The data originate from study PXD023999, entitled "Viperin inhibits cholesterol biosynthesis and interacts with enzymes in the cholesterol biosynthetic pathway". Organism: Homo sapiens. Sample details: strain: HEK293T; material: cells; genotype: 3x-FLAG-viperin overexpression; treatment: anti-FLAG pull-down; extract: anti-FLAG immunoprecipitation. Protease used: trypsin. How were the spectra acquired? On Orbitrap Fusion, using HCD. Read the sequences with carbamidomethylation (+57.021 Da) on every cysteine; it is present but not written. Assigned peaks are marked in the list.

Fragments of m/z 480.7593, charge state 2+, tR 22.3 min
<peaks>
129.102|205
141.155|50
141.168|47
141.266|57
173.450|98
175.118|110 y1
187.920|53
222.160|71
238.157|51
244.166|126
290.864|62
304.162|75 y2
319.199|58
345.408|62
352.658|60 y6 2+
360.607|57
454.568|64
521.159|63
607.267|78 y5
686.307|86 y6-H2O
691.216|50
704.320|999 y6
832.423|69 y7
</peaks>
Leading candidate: KKPSSEER
Probability: 99%
Also possible: none close
Precursor error: +0.5 ppm
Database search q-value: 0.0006
Source protein: PC4 and SFRS1-interacting protein (PSIP1, O75475)
Location: 510-517
Taxon: Homo sapiens
Observed mass: 959.504 Da
Order not fixed by the main ion series: S4-E6